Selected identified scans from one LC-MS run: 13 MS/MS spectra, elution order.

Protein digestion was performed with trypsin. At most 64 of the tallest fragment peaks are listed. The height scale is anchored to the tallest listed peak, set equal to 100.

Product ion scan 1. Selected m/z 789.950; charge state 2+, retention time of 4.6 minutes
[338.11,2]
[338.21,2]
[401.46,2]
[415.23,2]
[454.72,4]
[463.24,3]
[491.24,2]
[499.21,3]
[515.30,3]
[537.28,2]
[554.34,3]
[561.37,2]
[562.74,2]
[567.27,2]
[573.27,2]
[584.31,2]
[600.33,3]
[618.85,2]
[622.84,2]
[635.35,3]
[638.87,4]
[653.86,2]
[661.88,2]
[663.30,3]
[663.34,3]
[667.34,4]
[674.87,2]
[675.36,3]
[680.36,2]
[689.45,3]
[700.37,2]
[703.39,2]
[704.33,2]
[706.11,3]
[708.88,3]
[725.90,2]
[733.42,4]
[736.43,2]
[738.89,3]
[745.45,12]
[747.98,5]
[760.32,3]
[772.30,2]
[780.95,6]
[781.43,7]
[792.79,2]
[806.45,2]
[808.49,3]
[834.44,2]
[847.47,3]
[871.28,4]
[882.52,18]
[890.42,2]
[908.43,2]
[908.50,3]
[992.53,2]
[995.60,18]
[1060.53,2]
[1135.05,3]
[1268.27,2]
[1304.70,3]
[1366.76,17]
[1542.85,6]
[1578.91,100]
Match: LVNQELHGQTALKK
Conf.: high, 90%
Modified residues: none
Calculated mass: 1577.8889 Da
Residues whose order the peaks leave open: N3-E5, G8-L12
Fragment matches: 567.27 -> b5-17, 584.31 -> b5, 674.87 -> y12-18^2, 675.36 -> y12-17^2, 680.36 -> b6-17, 733.42 -> y13^2, 745.45 -> y7, 780.95 -> p-18^2, 781.43 -> p-17^2, 806.45 -> a7, 834.44 -> b7, 882.52 -> y8, 995.60 -> y9, 1304.70 -> b12, 1366.76 -> y12, 1578.91 -> p

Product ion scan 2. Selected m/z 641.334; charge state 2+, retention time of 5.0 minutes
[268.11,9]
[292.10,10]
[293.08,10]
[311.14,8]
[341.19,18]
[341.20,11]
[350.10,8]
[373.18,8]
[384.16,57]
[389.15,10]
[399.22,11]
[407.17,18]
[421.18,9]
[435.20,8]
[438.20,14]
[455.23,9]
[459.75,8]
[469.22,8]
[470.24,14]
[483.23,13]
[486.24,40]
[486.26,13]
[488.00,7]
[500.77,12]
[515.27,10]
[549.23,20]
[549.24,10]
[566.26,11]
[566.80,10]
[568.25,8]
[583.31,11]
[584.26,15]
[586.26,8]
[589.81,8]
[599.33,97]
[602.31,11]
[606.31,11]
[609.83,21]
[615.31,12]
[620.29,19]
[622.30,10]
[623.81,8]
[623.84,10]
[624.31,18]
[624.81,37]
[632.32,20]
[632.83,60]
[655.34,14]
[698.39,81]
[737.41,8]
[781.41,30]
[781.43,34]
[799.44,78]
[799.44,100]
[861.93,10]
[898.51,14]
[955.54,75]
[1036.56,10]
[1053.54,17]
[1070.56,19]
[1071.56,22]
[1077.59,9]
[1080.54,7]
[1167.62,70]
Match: NPDGVTVISHSR
Conf.: very high, 99%
Modified residues: none
Calculated mass: 1280.6473 Da
Residues whose order the peaks leave open: H10-R12
Fragment matches: 341.19 -> y6-17^2, 384.16 -> b4, 399.22 -> y3, 455.23 -> a5, 469.22 -> y4-17, 483.23 -> b5, 486.24 -> y4, 566.26 -> b6-18, 584.26 -> b6, 599.33 -> y5, 632.32 -> p-18^2, 632.83 -> p-17^2, 698.39 -> y6, 781.43 -> y7-18, 799.44 -> y7, 898.51 -> y8, 955.54 -> y9, 1053.54 -> y10-17, 1070.56 -> y10, 1167.62 -> y11

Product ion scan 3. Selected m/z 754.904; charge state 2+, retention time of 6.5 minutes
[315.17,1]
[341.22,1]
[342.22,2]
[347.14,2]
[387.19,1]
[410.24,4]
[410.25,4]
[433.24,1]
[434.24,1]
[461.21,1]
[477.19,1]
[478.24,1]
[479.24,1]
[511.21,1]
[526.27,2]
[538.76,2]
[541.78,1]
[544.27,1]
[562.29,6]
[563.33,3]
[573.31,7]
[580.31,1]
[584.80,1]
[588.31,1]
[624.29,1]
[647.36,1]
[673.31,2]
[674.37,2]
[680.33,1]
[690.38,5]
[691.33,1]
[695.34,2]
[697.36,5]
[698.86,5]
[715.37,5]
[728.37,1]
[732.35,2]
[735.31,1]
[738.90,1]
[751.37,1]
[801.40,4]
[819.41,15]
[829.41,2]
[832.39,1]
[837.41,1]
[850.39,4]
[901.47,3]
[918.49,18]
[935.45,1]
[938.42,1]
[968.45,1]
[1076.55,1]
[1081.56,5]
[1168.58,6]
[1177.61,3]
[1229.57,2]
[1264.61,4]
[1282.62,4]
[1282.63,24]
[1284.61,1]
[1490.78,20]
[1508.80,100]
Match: LINSYVEKETQGK
Conf.: very high, 99%
Modified residues: none
Calculated mass: 1507.7882 Da
Residues whose order the peaks leave open: Q11-K13
Fragment matches: 341.22 -> b3, 410.24 -> b4-18, 433.24 -> y4, 544.27 -> y5-18, 562.29 -> y5, 573.31 -> b5-18, 580.31 -> b10-18^2, 584.80 -> y10^2, 690.38 -> b6, 801.40 -> b7-18, 819.41 -> b7, 901.47 -> y8-17, 918.49 -> y8, 1076.55 -> b9, 1081.56 -> y9, 1168.58 -> y10, 1177.61 -> b10, 1264.61 -> y11-18, 1282.62 -> y11, 1508.80 -> p

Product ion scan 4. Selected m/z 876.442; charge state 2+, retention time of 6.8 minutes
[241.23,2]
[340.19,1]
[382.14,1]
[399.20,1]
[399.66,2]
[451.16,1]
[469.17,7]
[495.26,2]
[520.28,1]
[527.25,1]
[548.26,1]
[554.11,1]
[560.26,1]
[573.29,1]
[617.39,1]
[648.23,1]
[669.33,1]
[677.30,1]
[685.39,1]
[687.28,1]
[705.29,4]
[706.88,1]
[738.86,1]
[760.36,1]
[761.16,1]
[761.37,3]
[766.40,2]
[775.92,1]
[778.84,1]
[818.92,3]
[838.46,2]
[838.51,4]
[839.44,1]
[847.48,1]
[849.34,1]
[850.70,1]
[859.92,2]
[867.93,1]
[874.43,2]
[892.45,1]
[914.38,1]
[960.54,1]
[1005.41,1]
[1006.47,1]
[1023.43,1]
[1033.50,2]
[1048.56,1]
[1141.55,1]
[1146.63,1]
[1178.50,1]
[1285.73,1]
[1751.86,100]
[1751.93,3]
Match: DSHEHVSGSSIVQLEK
Conf.: high, 90%
Modified residues: none
Calculated mass: 1750.8486 Da
Residues whose order the peaks leave open: S2-H3, I11-L14, E15-K16
Fragment matches: 451.16 -> b4-18, 469.17 -> b4, 677.30 -> a6, 687.28 -> b6-18, 705.29 -> b6, 706.88 -> y13^2, 738.86 -> b14^2, 766.40 -> y14-18^2, 818.92 -> y15^2, 849.34 -> b8, 867.93 -> p-17^2, 960.54 -> y9, 1005.41 -> b10-18, 1023.43 -> b10, 1146.63 -> y11, 1751.86 -> p

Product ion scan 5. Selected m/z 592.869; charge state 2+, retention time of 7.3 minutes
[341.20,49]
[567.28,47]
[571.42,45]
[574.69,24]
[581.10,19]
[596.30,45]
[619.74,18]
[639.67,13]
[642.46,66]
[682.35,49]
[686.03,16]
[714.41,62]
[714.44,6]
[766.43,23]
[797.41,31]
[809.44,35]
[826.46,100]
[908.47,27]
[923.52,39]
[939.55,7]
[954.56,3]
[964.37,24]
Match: KPDTTAVIIVK
Conf.: high, 90%
Modified residues: none
Calculated mass: 1183.7176 Da
Protein: 60S ribosomal protein L38, putative (RPL38, A0A0Y9WLU3)
Residues whose order the peaks leave open: K1-T5, V7-I8, V10-K11
Fragment matches: 571.42 -> y5, 596.30 -> b6-18, 642.46 -> y6, 809.44 -> b8-17, 826.46 -> b8, 939.55 -> b9

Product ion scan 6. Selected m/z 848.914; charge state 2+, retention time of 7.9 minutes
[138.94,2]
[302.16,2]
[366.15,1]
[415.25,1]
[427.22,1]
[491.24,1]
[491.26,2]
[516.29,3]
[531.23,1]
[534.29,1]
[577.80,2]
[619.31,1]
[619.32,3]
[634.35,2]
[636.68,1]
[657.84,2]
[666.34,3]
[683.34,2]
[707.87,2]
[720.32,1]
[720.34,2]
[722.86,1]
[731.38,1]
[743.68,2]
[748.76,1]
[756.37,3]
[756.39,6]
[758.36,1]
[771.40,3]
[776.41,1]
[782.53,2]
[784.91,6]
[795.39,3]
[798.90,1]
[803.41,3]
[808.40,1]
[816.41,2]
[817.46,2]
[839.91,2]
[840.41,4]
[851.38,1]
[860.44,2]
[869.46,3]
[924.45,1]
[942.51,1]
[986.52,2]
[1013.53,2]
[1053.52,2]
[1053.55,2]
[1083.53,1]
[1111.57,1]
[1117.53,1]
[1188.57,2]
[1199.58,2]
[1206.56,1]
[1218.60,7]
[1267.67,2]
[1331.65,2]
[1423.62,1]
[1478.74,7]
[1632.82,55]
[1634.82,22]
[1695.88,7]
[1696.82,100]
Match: M(+15.99)AFLTM(+15.99)TLHQGGTTR
Conf.: high, 90%
Modified residues: oxidation on M1 and oxidation on M6
Calculated mass: 1695.8073 Da
Residues whose order the peaks leave open: M1-A2, M6-T7, G11-R15
Fragment matches: 366.15 -> b3, 491.26 -> y5, 619.31 -> y6, 657.84 -> y12-17^2, 666.34 -> y12^2, 756.37 -> y7, 839.91 -> p-18^2, 840.41 -> p-17^2, 869.46 -> y8, 1117.53 -> y10, 1188.57 -> b10-18, 1199.58 -> b11-64, 1206.56 -> b10, 1218.60 -> y11, 1267.67 -> y12-64, 1331.65 -> y12, 1478.74 -> y13, 1696.82 -> p

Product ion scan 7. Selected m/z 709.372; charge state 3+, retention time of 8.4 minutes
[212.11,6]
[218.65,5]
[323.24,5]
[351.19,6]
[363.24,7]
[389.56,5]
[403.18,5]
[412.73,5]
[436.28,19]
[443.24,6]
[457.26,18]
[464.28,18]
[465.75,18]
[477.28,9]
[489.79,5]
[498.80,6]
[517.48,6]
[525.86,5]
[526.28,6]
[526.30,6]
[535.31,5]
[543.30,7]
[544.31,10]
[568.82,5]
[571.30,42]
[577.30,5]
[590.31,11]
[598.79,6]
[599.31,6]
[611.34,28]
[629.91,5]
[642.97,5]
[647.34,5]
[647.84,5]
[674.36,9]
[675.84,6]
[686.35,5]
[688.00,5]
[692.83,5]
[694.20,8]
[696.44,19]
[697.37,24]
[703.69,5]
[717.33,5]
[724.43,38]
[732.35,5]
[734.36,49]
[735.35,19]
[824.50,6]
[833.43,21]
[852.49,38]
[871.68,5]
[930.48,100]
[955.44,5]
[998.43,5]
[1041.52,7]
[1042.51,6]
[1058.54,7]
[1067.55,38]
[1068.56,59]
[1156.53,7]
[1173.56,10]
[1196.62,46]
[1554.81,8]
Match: RGHIFLQTDQPVYNPGQR
Conf.: very high, 99%
Modified residues: none
Calculated mass: 2125.0817 Da
Residues whose order the peaks leave open: R1-H3, P15-R18
Fragment matches: 351.19 -> b3, 457.26 -> y4, 464.28 -> b4, 465.75 -> y8^2, 477.28 -> b8^2, 526.28 -> b9-17^2, 571.30 -> y5, 611.34 -> b5, 647.34 -> b11^2, 647.84 -> b11^2 isotope, 692.83 -> y12-18^2, 703.69 -> p-17^3, 717.33 -> y6-17, 724.43 -> b6, 734.36 -> y6, 824.50 -> a7, 833.43 -> y7, 852.49 -> b7, 930.48 -> y8, 1041.52 -> y9-17, 1058.54 -> y9, 1068.56 -> b9, 1156.53 -> y10-17, 1173.56 -> y10, 1196.62 -> b10

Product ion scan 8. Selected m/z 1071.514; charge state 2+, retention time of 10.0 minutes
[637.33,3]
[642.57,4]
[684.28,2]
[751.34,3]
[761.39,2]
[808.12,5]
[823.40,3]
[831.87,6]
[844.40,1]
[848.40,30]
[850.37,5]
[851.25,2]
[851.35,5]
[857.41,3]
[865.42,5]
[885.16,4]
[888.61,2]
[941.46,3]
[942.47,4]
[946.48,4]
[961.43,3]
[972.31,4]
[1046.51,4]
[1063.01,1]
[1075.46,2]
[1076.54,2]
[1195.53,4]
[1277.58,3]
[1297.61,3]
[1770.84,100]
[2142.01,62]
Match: EEIPPADISDQVPGTESETK
Conf.: high, 90%
Modified residues: none
Calculated mass: 2141.0012 Da
Residues whose order the peaks leave open: P4-A6, D7-I8, S9-Q11, G14-K20
Fragment matches: 637.33 -> b6, 751.34 -> y7, 848.40 -> y8, 865.42 -> b8, 942.47 -> y18^2, 1063.01 -> p-17^2, 1195.53 -> b11, 1277.58 -> y12, 1770.84 -> y17, 2142.01 -> p

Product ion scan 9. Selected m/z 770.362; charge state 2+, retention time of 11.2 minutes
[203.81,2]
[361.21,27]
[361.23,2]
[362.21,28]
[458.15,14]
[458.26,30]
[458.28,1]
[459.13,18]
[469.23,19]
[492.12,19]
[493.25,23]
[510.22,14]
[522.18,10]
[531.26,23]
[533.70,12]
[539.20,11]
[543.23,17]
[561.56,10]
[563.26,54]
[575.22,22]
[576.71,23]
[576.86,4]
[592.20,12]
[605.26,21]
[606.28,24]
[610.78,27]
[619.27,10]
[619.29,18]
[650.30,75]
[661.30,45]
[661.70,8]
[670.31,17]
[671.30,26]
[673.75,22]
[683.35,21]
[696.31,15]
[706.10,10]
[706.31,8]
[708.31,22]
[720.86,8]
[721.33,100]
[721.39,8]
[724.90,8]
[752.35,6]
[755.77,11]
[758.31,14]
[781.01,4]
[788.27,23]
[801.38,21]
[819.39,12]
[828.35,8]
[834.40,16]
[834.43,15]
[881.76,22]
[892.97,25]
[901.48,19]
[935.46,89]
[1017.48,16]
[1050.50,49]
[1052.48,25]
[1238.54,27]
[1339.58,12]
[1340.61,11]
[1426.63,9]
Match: ISTGMDTLASSDWR
Conf.: very high, 99%
Modified residues: none
Calculated mass: 1538.7035 Da
Residues whose order the peaks leave open: G4-M5, S11-D12, W13-R14
Fragment matches: 361.21 -> y2, 563.26 -> y4, 605.26 -> b6, 610.78 -> y11-18^2, 650.30 -> y5, 661.30 -> y12-18^2, 670.31 -> y12^2, 706.31 -> b7, 721.33 -> y6, 801.38 -> b8-18, 819.39 -> b8, 834.40 -> y7, 935.46 -> y8, 1050.50 -> y9, 1238.54 -> y11, 1339.58 -> y12, 1426.63 -> y13

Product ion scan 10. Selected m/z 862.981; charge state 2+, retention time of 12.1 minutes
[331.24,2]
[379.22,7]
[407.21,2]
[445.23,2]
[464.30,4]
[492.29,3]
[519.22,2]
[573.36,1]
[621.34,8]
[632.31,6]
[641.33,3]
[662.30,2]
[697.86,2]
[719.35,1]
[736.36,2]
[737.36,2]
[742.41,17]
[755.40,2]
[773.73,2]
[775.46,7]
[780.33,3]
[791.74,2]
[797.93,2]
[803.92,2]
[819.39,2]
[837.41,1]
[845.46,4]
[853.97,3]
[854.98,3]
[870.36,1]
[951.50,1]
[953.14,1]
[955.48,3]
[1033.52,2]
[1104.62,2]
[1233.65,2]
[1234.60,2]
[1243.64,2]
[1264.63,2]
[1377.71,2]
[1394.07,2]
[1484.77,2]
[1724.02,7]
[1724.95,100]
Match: LQHLEDTLTTELIAK
Conf.: very high, 99%
Modified residues: none
Calculated mass: 1723.9356 Da
Residues whose order the peaks leave open: L1-Q2, I13-K15
Fragment matches: 379.22 -> b3, 445.23 -> int(LTTE), 464.30 -> a4, 492.29 -> b4, 573.36 -> y5, 621.34 -> b5, 632.31 -> b11-18^2, 641.33 -> b11^2, 697.86 -> b12^2, 736.36 -> b6, 742.41 -> y13^2, 775.46 -> y7, 797.93 -> y14-17^2, 819.39 -> b7-18, 837.41 -> b7, 853.97 -> p-18^2, 1033.52 -> b9-18, 1104.62 -> y10, 1233.65 -> y11, 1264.63 -> b11-17, 1377.71 -> b12-17, 1724.95 -> p

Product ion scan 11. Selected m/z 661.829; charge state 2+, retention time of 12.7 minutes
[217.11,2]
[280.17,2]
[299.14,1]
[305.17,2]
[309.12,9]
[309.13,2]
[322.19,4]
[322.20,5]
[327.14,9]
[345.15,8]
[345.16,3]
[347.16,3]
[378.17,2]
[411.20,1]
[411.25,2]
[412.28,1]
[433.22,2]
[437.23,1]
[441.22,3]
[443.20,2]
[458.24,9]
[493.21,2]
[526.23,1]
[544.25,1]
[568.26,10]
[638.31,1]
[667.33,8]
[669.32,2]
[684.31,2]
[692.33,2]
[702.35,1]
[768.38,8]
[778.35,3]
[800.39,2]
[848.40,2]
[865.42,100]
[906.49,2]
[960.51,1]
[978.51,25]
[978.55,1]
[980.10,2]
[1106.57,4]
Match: ESQLPTVMDFR
Conf.: very high, 99%
Modified residues: none
Calculated mass: 1321.6336 Da
Residues whose order the peaks leave open: E1-S2, M8-D9, F10-R11
Fragment matches: 322.19 -> y2, 327.14 -> b3-18, 345.15 -> b3, 544.25 -> int(PTVMD), 568.26 -> y4, 638.31 -> b6-18, 667.33 -> y5, 768.38 -> y6, 848.40 -> y7-17, 865.42 -> y7, 960.51 -> y8-18, 978.51 -> y8, 1106.57 -> y9

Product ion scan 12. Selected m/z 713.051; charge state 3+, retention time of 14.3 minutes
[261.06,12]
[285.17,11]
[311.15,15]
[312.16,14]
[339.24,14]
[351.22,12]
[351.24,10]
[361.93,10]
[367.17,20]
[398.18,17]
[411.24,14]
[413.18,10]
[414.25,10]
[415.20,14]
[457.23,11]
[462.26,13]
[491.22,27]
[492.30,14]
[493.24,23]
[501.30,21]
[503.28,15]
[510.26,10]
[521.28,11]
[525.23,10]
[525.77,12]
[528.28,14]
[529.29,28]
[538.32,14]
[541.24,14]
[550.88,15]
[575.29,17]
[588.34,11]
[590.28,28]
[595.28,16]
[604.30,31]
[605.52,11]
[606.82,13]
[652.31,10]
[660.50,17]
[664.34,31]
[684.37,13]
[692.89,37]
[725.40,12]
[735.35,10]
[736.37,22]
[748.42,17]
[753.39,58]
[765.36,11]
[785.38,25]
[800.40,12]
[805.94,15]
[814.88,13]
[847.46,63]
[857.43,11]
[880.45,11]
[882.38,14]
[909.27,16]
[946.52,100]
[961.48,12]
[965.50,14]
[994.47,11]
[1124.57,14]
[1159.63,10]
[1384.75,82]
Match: LVNNSPQPQNVVFDVEIPK
Conf.: high, 90%
Modified residues: none
Calculated mass: 2136.1215 Da
Residues whose order the peaks leave open: L1-S5, P6-Q7, P8-Q9, N10-V11, F13-K19
Fragment matches: 339.24 -> y3-18, 457.23 -> int(DVEI), 491.22 -> int(FDVE), 528.28 -> b5, 664.34 -> int(PQPQNV), 684.37 -> y12-17^2, 692.89 -> y12^2, 736.37 -> b7-17, 753.39 -> b7, 847.46 -> y7, 946.52 -> y8, 961.48 -> b9-17, 1159.63 -> y10, 1384.75 -> y12

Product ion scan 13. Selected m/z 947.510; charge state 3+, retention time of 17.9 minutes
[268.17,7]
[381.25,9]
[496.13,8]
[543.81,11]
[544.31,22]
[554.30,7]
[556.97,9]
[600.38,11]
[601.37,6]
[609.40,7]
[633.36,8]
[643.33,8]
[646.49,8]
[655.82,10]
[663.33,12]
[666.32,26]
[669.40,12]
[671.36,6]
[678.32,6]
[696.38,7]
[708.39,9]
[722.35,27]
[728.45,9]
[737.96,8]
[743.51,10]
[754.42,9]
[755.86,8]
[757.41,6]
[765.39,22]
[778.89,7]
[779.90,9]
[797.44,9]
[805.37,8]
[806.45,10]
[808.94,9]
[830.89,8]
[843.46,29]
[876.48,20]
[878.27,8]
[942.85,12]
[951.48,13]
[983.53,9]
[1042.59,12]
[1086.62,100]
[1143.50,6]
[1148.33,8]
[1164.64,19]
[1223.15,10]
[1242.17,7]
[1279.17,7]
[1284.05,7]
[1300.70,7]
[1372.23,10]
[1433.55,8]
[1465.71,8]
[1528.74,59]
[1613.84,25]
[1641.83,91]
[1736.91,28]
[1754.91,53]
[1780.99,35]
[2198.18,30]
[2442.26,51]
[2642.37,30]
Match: VVSLDENFRPQNELIPLLYIQDPK
Conf.: high, 90%
Modified residues: none
Calculated mass: 2839.5120 Da
Residues whose order the peaks leave open: S3-L4, D5-E6, F8-R9, P10-E13, P16-L17, L18-K24
Fragment matches: 268.17 -> b3-18, 381.25 -> b4-18, 543.81 -> y9^2, 643.33 -> b6, 755.86 -> b13-18^2, 876.48 -> y7, 1042.59 -> y17^2, 1086.62 -> y9, 1528.74 -> b13, 1613.84 -> a14, 1641.83 -> b14, 1736.91 -> b15-18, 1754.91 -> b15, 1780.99 -> y15, 2198.18 -> y18, 2442.26 -> y20, 2642.37 -> y22